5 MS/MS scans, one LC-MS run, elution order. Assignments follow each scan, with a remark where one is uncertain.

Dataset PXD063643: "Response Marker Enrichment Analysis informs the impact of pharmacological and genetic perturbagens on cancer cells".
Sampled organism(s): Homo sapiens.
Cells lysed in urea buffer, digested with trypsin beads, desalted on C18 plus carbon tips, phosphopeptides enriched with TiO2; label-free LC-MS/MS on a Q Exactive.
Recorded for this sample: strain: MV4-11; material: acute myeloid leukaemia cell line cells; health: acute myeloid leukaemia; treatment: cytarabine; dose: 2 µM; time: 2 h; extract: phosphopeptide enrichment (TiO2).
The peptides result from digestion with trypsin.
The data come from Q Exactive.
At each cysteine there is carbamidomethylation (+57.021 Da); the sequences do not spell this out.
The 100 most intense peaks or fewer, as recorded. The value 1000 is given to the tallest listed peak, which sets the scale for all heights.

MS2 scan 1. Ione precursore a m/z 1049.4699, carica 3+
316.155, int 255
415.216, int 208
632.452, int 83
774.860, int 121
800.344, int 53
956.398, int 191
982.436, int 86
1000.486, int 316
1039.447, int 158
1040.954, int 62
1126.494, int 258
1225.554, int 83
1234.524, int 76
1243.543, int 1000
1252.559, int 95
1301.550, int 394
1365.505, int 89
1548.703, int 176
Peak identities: y11 (1126.494), b3 (316.155), b4 (415.216), y15 (1548.703), y10 (1039.447), y15^2+ (774.860), y9 (982.436), y12 (1225.554), y21-H3PO4^2+ (1040.954)
Call: DSLVLPLTQSSSDSS[+79.9663]PPEVSGPSSSQMSMK via the M+1 peak (0.35); or DSLVLPLTQS[+79.9663]SSDSSPPEVSGPSSSQMSMK via the M+1 peak (0.15); or DSLVLPLTQSS[+79.9663]SDSSPPEVSGPSSSQMSMK via the M+1 peak (0.15); or DSLVLPLTQSSS[+79.9663]DSSPPEVSGPSSSQMSMK via the M+1 peak (0.10)

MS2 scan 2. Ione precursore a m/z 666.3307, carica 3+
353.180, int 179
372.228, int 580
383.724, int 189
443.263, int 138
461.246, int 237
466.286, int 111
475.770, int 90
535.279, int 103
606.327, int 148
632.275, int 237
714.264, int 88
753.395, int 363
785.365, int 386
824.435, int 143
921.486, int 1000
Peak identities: y8 (921.486), y3 (372.228), y6 (753.395), y8^2+ (461.246), b4 (353.180), y5 (606.327), y7 (824.435), y4 (443.263)
Call: PSPAISVS[+79.9663]VSAPAFYAPQK (0.30); or PSPAIS[+79.9663]VSVSAPAFYAPQK (0.25); or PS[+79.9663]PAISVSVSAPAFYAPQK (0.20); or PSPAISVSVS[+79.9663]APAFYAPQK (0.15)
Protein: Zyxin (ZYX, Q15942) | Protein positions: 6-24

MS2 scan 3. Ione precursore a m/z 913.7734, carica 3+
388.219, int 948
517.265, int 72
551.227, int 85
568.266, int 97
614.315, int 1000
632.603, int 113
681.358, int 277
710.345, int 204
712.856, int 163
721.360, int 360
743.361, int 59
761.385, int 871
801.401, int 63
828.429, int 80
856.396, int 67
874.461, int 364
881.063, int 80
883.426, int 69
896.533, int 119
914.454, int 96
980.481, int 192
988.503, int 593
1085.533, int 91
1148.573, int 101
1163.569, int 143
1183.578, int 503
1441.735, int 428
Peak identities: y6 (614.315), y4 (388.219), y7 (761.385), y9 (988.503), y13 (1441.735), y8 (874.461), y13^2+ (721.360), int(PENLNL) (681.358), y13-NH3^2+ (712.856), y5 (517.265), y7-H2O (743.361)
Call: VVGS[+79.9663]M[+15.9949]PTAGSAGSVPENLNLFPEPGSK via the M+1 peak (0.40); or VVGSM[+15.9949]PTAGS[+79.9663]AGSVPENLNLFPEPGSK via the M+1 peak (0.20); or VVGSM[+15.9949]PT[+79.9663]AGSAGSVPENLNLFPEPGSK via the M+1 peak (0.15); or VVGSM[+15.9949]PTAGSAGS[+79.9663]VPENLNLFPEPGSK via the M+1 peak (0.10)
Protein: Stromal membrane-associated protein 2 (SMAP2, Q8WU79) | Protein positions: 228-254

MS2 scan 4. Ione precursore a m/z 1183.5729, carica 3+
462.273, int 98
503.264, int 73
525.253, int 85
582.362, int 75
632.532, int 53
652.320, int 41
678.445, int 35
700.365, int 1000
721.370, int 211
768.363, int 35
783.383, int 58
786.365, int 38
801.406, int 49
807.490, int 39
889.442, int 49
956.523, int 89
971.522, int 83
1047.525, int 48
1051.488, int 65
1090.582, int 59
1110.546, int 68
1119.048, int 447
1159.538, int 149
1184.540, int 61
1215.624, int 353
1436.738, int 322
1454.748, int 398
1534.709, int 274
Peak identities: y6 (700.365), b14 (1215.624), y14-H3PO4 (1436.738), y14 (1534.709), b8 (721.370), int(PPAPV) (462.273), b6 (525.253), y9 (971.522), y7 (801.406), b12 (1047.525)
Call: GAMPPAPVPAGTPAPPGPATMM[+15.9949]PDGT[+79.9663]LGLTPPTTER via the M+1 peak (0.30); or GAMPPAPVPAGTPAPPGPATMM[+15.9949]PDGTLGLT[+79.9663]PPTTER via the M+1 peak (0.20)

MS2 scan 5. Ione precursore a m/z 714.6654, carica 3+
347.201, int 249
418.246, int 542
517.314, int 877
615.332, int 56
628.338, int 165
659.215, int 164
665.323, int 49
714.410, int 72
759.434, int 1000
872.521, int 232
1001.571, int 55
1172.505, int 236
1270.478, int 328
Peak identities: y7 (759.434), y5 (517.314), y4 (418.246), b11 (1270.478), y3 (347.201), b11-H3PO4 (1172.505), y8 (872.521), y6-H2O (628.338), b6 (615.332), y9 (1001.571)
Call: SVDLVTDS[+79.9663]DEEILEVATAR (0.50); or S[+79.9663]VDLVTDSDEEILEVATAR (0.30); or SVDLVT[+79.9663]DSDEEILEVATAR (0.10)
Protein: NFATC2-interacting protein (NFATC2IP, Q8NCF5) | Protein positions: 47-65